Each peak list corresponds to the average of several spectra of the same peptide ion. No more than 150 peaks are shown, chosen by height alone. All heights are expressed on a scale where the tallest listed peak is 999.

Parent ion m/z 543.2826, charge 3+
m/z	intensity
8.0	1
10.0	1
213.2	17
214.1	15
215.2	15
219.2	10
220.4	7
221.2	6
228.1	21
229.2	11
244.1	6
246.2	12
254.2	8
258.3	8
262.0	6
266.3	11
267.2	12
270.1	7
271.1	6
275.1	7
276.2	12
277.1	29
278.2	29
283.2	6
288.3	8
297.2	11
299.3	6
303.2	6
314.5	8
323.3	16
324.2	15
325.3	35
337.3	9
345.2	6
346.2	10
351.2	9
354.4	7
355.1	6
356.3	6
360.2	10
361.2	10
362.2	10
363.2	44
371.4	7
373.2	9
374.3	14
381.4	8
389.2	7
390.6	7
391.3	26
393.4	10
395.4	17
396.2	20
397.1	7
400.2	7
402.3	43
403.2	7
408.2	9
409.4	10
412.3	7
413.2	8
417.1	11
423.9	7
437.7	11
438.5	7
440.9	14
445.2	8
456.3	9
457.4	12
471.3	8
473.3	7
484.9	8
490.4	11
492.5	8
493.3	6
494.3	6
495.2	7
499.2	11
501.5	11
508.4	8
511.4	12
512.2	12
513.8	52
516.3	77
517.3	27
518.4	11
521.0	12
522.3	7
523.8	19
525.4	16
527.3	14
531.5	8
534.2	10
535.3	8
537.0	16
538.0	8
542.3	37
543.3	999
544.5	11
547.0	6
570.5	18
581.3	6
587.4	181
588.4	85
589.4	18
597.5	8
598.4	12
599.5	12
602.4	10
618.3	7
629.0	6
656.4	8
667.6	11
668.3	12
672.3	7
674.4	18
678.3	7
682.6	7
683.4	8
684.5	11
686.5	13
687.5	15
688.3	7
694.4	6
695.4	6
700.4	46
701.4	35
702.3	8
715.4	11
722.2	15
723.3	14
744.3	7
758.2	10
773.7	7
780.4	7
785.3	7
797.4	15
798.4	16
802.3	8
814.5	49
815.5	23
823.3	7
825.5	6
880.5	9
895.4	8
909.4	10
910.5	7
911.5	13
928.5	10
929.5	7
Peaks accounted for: 246.2 y2 +AR, 345.2 y3 +V, 402.3 y4 +G, 587.4 y6 +AN, 700.4 y7 +I, 374.3 b3 +VNC[Carbamidomethyl], 445.2 b4 +A, 928.5 b9, 346.2 a3, 403.2 y4 13C, 588.4 y6 13C
Candidates, best first:
#1 VNC[Carbamidomethyl]AAANLNIANGVAR, 99%
Chemical formula: C66H114N24O22S
Calculated monoisotopic mass: 1626.8260 Da
Intensity explained: 14%
Backbone bonds with an ion: 7 of 15
Protein's organism: Escherichia coli
Order not shown by the fragments: V1-C3, A5-N9, A11-N12, A15-R16

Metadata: Taxon: Escherichia coli. Ions fragmented via HCD. MS2 resolution: low (0.5 m/z tolerance).